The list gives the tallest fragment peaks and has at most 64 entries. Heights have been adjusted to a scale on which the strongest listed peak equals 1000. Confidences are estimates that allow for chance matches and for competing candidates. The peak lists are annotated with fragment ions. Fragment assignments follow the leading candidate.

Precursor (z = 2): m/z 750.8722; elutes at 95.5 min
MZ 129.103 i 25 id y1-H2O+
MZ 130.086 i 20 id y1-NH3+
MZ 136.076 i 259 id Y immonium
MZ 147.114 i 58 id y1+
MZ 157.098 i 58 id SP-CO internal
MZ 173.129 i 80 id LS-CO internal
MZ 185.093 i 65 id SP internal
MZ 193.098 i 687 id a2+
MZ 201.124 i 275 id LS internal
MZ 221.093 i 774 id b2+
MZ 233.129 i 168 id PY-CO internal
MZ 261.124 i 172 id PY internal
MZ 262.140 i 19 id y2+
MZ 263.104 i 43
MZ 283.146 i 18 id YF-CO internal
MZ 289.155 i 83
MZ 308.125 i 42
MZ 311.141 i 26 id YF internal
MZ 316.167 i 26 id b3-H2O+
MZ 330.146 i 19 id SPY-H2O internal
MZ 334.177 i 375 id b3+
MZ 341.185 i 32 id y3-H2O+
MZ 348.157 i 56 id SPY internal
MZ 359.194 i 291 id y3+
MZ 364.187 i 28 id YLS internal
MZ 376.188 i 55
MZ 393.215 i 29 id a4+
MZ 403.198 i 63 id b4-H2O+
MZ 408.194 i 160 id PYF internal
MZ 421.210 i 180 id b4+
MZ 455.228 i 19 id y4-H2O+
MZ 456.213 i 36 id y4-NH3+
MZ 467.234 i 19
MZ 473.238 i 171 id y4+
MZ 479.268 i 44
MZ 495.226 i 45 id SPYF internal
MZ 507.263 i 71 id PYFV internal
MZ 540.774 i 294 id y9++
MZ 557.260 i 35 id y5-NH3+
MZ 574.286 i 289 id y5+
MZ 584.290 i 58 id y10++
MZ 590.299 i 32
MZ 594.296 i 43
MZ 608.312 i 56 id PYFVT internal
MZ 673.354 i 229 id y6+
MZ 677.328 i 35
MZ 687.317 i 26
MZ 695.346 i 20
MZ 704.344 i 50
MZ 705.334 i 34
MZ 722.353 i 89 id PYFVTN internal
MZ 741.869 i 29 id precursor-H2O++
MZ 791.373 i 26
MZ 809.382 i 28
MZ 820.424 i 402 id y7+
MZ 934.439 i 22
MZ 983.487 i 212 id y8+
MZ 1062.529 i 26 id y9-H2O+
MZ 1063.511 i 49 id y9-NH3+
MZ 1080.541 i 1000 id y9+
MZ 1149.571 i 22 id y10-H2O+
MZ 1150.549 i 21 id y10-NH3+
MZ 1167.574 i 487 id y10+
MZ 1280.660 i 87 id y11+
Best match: GYLSPYFVTNPDK 99%
Modifications: none
Formula: C71H101N15O21
Precursor mass error: +0.1 ppm
Explained intensity: 93%
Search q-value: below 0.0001
Precursor neutral mass: 1499.730 Da
Order not shown by the fragments: G1-Y2

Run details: Proteins were proteolysed with trypsin. What were the spectra measured on? Q Exactive.